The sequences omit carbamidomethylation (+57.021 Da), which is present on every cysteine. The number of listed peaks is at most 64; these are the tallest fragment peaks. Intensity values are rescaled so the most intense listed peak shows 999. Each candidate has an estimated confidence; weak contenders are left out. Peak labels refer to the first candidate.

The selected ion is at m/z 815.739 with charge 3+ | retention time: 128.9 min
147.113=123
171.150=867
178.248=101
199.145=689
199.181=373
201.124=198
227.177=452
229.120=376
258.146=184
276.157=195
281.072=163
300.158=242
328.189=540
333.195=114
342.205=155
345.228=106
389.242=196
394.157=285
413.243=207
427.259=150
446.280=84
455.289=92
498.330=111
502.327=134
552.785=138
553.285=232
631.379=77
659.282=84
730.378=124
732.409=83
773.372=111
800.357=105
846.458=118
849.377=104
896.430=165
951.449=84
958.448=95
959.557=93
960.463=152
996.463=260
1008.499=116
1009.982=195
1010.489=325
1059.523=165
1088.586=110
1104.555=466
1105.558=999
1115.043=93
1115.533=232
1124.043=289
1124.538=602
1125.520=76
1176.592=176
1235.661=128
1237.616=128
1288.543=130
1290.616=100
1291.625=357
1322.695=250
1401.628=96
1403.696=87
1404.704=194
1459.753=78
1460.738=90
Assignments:
  147.11 y_1
  171.15 a_2
  199.15 b_2
  258.15 y_2-H2O
  276.16 y_2
  328.19 b_3
  389.24 y_3
  427.26 b_4
  502.33 y_4
  631.38 y_5
  730.38 y_12++
  732.41 y_6
  846.46 y_7
  951.45 y_16-H2O++
  959.56 y_8
  960.46 y_16++
  1009.98 y_17++
  1010.49 y_17++ isotope
  1059.52 y_18++
  1088.59 y_9
  1115.04 y_19-H2O++
  1115.53 y_19-NH3++
  1124.04 y_19++
  1124.54 y_19++ isotope
  1235.66 y_10
  1322.70 y_11
  1459.75 y_12
Call: VVEVVEDTDHSFELNTELLEK (0.99)
PTMs: none; Calculated monoisotopic mass: 2444.1959 Da; Explained intensity: 46%; Backbone bonds with an ion: 16 of 20; Protein's organism: Caenorhabditis elegans

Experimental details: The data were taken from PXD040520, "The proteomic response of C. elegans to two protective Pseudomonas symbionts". Species of origin: Caenorhabditis elegans. Digestion was done with trypsin. Fragmentation: HCD; instrument: Orbitrap Fusion Lumos.